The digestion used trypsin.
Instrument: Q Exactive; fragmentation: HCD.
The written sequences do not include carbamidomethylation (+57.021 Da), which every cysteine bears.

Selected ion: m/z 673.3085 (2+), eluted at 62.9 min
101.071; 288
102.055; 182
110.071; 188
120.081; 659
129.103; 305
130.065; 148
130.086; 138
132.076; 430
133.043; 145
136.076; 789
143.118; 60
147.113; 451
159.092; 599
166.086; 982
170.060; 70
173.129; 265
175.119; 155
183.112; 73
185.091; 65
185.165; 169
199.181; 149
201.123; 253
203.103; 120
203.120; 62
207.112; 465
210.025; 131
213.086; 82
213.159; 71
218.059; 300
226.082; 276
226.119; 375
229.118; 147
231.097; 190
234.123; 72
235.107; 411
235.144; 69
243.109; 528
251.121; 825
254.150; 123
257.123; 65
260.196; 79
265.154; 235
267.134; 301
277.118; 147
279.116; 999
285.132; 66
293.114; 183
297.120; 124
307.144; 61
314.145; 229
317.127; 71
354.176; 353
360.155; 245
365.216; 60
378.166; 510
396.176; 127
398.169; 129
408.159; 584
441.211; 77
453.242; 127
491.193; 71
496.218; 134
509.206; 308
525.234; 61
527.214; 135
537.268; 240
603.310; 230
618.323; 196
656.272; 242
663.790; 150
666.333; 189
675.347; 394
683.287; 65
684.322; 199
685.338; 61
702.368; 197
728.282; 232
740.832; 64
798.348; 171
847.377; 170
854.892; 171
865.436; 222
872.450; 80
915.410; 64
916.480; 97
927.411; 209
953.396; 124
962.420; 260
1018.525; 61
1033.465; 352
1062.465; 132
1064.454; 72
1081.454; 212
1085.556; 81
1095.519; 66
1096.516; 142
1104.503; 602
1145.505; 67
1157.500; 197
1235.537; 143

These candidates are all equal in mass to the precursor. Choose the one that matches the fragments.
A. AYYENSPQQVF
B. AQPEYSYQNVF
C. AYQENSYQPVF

Chosen: A (AYYENSPQQVF).

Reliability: high, 99%
Assigned peaks: 166.086 y1, 136.076 imm. Y, 120.081 imm. F, 207.112 a2, 235.107 b2, 354.176 internal-PQQ, 509.206 b4-H2O, 101.071 imm. Q, 265.154 y2, 728.282 b6, 1081.454 b9, 618.323 y5, 102.055 imm. E, 527.214 b4, 398.169 b3, 453.242 internal-PQQV, 953.396 b8, 441.211 internal-SPQQ